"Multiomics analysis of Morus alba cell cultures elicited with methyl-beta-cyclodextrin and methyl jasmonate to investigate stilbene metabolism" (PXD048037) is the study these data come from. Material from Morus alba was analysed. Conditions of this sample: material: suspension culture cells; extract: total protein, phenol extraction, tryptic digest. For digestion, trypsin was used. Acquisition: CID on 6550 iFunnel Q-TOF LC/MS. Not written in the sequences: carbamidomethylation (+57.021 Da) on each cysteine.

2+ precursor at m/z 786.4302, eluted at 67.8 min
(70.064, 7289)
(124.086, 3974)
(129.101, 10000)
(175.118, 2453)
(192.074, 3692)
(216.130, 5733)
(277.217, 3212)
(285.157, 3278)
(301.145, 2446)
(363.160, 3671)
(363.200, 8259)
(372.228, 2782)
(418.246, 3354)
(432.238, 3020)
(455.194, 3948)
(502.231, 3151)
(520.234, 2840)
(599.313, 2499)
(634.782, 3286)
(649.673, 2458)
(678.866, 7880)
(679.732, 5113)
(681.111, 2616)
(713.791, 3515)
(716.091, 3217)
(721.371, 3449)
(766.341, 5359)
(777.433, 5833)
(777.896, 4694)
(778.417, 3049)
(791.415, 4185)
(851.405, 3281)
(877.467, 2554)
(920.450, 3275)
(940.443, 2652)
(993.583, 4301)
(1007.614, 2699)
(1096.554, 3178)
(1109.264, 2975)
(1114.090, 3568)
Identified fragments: 175.118 (y1 +R); 993.583 (y8); 678.866 (y11^2 +FES); 216.130 (b2 +SK); 363.200 (b3 +F); 791.415 (b7); 432.238 (y7-NH3^2); 777.433 (precursor-H2O^2)
Candidate peptides:
#1 SKFESLVNHLIER (prob. 0.90)
Molecular formula: C70H114N20O21; Cleavages seen: 5 of 12; Source protein: Heat shock 70 kDa protein, mitochondrial (L484_014800, W9SKK5); Residues: 341-353; Measured neutral mass: 1570.846 Da